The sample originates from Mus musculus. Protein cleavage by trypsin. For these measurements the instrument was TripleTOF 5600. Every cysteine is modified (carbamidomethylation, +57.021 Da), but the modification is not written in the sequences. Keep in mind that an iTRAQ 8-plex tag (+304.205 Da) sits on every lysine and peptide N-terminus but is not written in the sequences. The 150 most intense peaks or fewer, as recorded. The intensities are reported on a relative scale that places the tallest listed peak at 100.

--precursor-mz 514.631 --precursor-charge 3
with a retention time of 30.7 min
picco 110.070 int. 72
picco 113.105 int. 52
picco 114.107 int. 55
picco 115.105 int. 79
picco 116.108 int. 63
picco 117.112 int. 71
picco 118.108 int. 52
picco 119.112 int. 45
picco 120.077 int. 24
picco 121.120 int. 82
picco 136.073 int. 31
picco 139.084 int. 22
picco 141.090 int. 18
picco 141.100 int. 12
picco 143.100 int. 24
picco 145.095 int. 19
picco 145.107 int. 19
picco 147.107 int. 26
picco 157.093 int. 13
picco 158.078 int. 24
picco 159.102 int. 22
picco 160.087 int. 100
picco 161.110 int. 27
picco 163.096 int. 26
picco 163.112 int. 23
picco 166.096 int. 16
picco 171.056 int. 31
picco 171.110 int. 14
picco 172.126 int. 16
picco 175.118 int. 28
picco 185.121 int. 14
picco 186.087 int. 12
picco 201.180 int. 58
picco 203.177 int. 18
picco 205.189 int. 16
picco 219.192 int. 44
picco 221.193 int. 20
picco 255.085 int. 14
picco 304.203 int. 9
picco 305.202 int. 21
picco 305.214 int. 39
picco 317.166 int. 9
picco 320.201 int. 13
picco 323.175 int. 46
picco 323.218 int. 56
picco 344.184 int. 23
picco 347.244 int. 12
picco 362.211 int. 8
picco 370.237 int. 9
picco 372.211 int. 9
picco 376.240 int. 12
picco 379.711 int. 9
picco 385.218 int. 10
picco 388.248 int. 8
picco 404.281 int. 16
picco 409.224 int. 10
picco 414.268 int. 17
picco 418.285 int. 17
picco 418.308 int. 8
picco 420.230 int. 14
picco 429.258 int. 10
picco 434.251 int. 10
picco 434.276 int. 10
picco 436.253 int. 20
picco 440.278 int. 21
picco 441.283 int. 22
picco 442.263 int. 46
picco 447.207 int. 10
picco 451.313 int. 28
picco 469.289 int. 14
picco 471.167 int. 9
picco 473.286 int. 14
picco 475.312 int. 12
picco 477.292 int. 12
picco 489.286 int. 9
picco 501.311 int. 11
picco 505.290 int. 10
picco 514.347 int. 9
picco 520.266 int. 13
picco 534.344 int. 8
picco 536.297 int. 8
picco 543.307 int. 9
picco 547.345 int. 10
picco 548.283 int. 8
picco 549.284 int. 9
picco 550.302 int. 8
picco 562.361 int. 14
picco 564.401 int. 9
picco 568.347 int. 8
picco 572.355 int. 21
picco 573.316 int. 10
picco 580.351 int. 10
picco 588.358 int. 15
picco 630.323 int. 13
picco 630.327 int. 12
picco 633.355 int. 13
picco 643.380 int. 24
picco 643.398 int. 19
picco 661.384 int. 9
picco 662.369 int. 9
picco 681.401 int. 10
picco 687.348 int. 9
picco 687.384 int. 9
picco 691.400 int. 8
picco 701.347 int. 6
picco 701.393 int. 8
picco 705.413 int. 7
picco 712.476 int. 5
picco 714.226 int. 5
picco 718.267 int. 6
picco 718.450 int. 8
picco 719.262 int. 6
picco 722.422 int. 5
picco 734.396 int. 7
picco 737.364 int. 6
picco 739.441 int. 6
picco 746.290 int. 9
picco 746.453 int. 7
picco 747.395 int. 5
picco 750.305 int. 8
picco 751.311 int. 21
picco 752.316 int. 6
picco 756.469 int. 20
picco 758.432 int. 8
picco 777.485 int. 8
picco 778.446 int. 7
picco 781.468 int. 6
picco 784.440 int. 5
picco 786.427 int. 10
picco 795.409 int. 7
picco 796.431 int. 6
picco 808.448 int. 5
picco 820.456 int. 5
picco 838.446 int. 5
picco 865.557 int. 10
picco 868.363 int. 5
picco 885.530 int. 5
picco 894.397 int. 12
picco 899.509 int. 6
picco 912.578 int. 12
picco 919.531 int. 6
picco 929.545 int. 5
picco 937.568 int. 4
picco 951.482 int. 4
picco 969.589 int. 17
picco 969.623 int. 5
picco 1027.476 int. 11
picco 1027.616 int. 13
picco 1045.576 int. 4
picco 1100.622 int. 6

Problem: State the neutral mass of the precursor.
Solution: 1540.871 Da, which is the difference m/z − 1.00728 multiplied by 3.

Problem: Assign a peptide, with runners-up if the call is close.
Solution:
* HMGGVLAVANIR - very high

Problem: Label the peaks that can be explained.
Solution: 121.120 reporter ion; 115.105 reporter ion; 110.070 imm H; 117.112 reporter ion; 116.108 reporter ion; 114.107 reporter ion; 113.105 reporter ion; 118.108 reporter ion; 442.263 b1; 119.112 reporter ion; 305.214 intact tag; 175.118 y1; 643.380 y6; 344.184 b4^2; 572.355 y5; 756.469 y7; 969.589 y10; 473.286 y4; 912.578 y9; 630.327 b3; 573.316 b2; 786.427 b5; 385.218 y3-NH3; 687.348 b4; 758.432 a5; 739.441 y7-NH3; 1100.622 y11; 899.509 b6

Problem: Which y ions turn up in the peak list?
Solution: y1, y4, y5, y6, y7, y9, y10 and y11.

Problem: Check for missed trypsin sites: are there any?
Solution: Zero.